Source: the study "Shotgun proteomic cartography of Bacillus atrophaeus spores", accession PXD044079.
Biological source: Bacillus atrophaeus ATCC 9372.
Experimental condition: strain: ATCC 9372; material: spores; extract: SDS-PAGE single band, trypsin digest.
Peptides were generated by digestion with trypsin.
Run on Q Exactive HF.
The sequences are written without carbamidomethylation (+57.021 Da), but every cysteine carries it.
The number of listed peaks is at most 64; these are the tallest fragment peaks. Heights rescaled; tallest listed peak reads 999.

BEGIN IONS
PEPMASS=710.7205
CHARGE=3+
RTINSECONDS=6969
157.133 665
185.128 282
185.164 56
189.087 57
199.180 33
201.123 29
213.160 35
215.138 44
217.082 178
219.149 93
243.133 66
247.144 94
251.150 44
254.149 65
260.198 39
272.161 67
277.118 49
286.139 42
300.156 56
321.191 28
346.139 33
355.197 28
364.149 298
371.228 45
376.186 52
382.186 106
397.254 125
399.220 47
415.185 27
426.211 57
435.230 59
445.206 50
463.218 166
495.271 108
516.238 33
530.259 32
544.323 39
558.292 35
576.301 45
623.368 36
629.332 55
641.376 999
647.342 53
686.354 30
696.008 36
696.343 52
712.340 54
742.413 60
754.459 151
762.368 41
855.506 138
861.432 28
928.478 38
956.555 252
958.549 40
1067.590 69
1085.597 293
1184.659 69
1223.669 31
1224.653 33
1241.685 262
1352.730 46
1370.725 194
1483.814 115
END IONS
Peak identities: 157.133 a2, 185.128 b2, 185.164 int(VI-CO), 189.087 int(SE-CO), 201.123 int(LS), 213.160 int(VI), 215.138 int(TI), 217.082 int(SE), 219.149 int(FV-CO), 243.133 int(IE), 247.144 int(FV), 251.150 int(HL), 254.149 b3-H2O, 260.198 y2, 272.161 b3, 277.118 int(EF), 286.139 int(EGV), 300.156 int(IEG), 321.191 y5++, 346.139 int(SEF-H2O), 364.149 int(SEF), 376.186 int(EFV), 382.186 int(PFH), 397.254 y3, 399.220 int(VIEG), 415.185 int(EGVE), 463.218 int(SEFV), 495.271 int(IPFH), 530.259 b5-H2O, 544.323 y4, 629.332 b6-H2O, 641.376 y5, 647.342 b6, 742.413 y13++, 754.459 y6, 855.506 y7, 928.478 b9-H2O, 956.555 y8, 1067.590 y9-H2O, 1085.597 y9, 1184.659 y10, 1223.669 y11-H2O, 1224.653 y11-NH3, 1241.685 y11, 1352.730 y12-H2O, 1370.725 y12, 1483.814 y13
Best candidate: ALSEFVIEGVETTIPFHLK (0.99)
PTMs: none | Calculated monoisotopic mass: 2129.1409 Da | Explained intensity: 89% | Backbone bonds with an ion: 14 of 18 | From protein: Biotin carboxylase (BATR1942_10485, A0ABN3ZAQ7) | Residues: 407-425 | Organism: Bacillus atrophaeus | Measured neutral mass: 2129.140 Da | Order not fixed by the main ion series: A1-L2, E4-V6, L18-K19